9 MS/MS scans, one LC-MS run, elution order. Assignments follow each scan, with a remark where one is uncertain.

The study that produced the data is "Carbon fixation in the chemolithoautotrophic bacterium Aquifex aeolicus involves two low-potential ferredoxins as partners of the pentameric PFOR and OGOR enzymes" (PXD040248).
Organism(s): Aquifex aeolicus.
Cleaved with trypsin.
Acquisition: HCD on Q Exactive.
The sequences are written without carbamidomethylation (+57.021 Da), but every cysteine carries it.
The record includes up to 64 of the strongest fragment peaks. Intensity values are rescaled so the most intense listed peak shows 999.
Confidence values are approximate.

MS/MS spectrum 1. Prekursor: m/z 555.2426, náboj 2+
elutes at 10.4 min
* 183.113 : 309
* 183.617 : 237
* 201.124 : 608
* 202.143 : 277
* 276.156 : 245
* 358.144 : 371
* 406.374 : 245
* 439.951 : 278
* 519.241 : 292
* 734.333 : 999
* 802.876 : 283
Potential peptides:
#1 EVM[+15.9949]SQNEEK (0.85)
#2 none of these (0.15)
Matched intensity: 61%
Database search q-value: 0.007
Labelled peaks:
201.12 a2
276.16 y2
358.14 b3-H2O
519.24 y4
734.33 y6

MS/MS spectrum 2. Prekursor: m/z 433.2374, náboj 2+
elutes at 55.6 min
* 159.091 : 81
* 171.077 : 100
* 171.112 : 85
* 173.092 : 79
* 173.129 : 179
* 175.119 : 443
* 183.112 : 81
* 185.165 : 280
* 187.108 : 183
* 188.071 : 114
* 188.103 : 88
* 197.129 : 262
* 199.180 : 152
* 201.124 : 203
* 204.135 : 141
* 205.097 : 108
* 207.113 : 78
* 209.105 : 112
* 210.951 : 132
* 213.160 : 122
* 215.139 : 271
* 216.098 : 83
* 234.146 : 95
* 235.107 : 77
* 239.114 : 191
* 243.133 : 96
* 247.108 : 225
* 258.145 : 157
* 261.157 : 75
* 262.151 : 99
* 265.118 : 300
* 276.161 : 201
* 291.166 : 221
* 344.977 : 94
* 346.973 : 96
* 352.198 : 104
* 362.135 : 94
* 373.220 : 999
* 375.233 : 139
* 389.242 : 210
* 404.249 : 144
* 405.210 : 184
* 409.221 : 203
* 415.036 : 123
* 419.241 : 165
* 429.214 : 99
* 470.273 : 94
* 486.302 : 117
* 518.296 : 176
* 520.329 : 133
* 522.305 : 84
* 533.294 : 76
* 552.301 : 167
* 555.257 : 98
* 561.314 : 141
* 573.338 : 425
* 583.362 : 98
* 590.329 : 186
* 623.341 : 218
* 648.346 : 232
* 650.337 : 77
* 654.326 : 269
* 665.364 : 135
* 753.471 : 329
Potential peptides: no peptide assigned

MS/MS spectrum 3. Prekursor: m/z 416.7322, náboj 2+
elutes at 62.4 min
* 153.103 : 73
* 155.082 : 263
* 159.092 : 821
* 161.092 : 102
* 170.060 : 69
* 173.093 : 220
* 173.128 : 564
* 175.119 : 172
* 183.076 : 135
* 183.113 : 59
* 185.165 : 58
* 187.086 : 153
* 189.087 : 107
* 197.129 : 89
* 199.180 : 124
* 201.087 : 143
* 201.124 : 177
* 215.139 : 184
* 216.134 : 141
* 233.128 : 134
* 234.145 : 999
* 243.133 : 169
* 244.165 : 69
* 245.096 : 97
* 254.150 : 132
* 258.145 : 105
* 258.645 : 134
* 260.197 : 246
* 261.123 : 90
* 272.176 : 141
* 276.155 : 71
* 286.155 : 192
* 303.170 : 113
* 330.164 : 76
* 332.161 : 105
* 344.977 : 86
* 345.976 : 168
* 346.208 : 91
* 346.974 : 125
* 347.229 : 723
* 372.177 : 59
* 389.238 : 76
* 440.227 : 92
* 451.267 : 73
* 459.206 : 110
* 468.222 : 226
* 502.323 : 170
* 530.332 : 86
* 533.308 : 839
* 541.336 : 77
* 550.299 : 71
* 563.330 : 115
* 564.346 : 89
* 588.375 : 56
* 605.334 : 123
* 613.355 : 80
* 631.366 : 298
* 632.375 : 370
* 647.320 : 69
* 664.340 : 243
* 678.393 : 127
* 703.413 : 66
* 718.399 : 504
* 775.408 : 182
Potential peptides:
#1 EAVWLSK (0.95)
Matched intensity: 49%
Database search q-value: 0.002
Labelled peaks:
159.09 immonium W
173.09 a2
173.13 int(LS-CO)
183.08 b2-H2O
183.11 int(LS-H2O)
201.09 b2
201.12 int(LS)
216.13 y2-H2O
234.15 y2
258.65 y4-NH3(2+)
286.16 int(VW)
347.23 y3
468.22 b4-H2O
533.31 y4
632.38 y5
703.41 y6

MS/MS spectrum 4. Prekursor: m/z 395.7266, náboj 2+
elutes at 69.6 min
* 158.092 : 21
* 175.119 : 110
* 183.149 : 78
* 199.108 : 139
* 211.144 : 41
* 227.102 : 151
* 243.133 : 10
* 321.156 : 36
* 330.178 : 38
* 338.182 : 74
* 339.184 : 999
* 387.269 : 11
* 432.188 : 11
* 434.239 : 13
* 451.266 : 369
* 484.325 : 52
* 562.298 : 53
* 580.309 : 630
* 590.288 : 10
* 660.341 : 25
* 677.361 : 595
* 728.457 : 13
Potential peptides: unidentified

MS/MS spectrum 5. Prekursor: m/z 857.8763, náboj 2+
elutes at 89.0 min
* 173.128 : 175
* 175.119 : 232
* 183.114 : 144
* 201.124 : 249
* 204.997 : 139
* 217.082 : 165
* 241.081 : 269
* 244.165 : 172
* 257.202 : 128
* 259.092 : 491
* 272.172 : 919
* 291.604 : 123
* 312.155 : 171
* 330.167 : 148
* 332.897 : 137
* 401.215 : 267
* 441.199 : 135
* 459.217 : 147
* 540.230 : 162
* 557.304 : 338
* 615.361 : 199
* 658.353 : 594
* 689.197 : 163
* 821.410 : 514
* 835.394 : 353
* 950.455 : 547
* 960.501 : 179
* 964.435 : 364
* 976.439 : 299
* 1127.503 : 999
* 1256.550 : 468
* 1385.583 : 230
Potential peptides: unassigned

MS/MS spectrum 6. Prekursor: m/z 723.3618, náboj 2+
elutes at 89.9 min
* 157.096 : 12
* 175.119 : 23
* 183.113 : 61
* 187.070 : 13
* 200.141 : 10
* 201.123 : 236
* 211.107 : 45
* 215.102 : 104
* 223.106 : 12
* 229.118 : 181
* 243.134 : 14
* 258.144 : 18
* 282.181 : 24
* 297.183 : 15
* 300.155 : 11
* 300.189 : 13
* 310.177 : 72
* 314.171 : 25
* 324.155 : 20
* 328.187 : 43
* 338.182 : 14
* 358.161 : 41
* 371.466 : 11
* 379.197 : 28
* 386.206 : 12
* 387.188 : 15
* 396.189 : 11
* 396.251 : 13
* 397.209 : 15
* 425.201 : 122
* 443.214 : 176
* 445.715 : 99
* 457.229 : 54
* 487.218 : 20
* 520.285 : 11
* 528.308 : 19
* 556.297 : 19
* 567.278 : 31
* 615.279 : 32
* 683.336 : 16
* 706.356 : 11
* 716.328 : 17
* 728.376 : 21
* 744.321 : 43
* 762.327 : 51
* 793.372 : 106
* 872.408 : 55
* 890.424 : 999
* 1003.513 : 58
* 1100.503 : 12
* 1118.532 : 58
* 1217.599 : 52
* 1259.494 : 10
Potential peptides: not identified

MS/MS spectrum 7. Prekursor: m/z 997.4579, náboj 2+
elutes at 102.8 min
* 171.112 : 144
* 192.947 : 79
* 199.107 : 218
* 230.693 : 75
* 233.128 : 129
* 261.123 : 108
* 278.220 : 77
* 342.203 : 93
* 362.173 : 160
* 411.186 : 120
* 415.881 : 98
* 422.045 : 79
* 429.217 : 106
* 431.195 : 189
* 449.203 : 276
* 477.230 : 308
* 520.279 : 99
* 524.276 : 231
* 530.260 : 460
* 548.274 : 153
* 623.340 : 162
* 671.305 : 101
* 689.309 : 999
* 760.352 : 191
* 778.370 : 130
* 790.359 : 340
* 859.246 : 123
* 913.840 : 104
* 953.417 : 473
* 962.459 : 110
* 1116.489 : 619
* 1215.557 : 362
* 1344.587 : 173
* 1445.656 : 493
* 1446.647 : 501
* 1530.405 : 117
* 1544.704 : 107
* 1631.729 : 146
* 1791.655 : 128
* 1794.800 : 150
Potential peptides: not identified
Seems to contain ions of: TPYSVTEVYYTPDGSGEK, charge 2, m/z 996.96; its peaks: b2 199.11, b3 362.17, b4 449.20, y5 477.23, b5 548.27, y7 689.31, y8 790.36, y9 953.42, y10 1116.49, y11 1215.56, y12 1344.59, y14 1544.70, y16 1794.80

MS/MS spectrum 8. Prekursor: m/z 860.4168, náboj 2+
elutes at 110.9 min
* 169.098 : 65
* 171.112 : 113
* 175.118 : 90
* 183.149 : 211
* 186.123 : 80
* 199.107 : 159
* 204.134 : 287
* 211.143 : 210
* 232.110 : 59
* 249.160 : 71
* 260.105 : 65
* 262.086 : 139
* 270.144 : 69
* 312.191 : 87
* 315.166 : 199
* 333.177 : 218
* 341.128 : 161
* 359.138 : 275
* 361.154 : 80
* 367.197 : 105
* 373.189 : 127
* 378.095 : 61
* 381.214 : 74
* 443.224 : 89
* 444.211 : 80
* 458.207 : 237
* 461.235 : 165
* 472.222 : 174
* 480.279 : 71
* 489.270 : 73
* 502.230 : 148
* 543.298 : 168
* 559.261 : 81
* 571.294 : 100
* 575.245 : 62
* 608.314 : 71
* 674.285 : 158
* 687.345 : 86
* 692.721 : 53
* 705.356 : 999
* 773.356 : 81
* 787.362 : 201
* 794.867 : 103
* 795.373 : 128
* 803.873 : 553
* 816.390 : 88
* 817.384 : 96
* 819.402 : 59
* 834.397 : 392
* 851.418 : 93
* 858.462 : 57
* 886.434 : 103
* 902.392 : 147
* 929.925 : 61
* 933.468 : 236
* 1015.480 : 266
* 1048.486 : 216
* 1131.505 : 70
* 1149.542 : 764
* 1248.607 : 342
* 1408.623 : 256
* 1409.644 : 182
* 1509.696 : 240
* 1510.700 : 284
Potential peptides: unidentified

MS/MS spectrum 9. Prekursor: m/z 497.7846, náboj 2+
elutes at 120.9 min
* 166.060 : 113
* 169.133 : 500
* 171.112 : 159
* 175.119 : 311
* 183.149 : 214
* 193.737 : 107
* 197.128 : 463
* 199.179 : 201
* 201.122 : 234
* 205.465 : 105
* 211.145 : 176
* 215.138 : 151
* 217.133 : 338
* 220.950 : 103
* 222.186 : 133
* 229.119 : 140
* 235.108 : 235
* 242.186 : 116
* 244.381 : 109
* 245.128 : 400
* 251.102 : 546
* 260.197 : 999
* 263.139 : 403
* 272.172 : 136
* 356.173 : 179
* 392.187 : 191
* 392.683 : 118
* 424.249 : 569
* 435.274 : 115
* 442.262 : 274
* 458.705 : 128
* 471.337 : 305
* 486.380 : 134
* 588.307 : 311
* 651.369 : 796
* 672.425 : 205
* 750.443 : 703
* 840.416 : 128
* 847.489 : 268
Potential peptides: no peptide assigned